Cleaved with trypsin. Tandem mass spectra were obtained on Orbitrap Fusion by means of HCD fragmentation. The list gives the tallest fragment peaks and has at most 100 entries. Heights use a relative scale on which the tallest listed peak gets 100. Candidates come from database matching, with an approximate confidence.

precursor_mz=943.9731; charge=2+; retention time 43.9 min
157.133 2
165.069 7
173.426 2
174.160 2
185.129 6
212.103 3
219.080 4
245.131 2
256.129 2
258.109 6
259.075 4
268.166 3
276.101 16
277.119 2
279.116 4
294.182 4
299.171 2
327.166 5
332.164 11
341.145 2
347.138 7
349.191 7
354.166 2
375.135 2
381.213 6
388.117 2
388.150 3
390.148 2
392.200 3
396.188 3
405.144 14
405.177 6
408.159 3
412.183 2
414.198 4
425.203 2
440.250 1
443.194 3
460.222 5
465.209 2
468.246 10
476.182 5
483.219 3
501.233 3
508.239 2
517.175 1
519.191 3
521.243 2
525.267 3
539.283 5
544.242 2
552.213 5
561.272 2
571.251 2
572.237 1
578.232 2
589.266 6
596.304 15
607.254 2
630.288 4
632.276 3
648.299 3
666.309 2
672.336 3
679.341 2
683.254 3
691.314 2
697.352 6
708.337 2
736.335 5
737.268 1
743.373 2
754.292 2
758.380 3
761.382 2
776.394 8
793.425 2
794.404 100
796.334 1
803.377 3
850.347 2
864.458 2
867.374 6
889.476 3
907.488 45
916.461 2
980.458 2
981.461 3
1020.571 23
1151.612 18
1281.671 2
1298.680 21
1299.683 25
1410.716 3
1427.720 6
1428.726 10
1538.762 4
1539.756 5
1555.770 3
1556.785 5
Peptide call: LAM[+15.9949]QEFMLTPVGASTFK
Estimated probability: 0.70
Observed mass: 1885.932 Da
Labelled peaks: {"294.182": "y2", "907.488": "y9", "1020.571": "y10", "1151.612": "y11", "1298.680": "y12", "1427.720": "y13", "1555.770": "y14", "185.129": "b2", "332.164": "b3", "460.222": "b4", "589.266": "b5", "736.335": "b6", "867.374": "b7", "980.458": "b8", "889.476": "y9-H2O", "1538.762": "y14-NH3", "268.166": "b3-CH4SO", "443.194": "b4-NH3", "525.267": "b5-CH4SO", "571.251": "b5-H2O", "572.237": "b5-NH3", "672.336": "b6-CH4SO", "803.377": "b7-CH4SO", "850.347": "b7-NH3", "916.461": "b8-CH4SO", "1428.726": "b14-CH4SO", "157.133": "a2", "561.272": "a5", "708.337": "a6", "347.138": "int. AM[+15.9949]Q", "390.148": "int. EFM-H2O", "392.200": "int. FML", "405.144": "int. M[+15.9949]QE", "405.177": "int. QEF", "408.159": "int. EFM", "476.182": "int. AM[+15.9949]QE", "521.243": "int. EFML", "552.213": "int. M[+15.9949]QEF", "981.461": "b8 iso1", "1299.683": "y12 iso1", "1539.756": "y14-NH3 iso1"}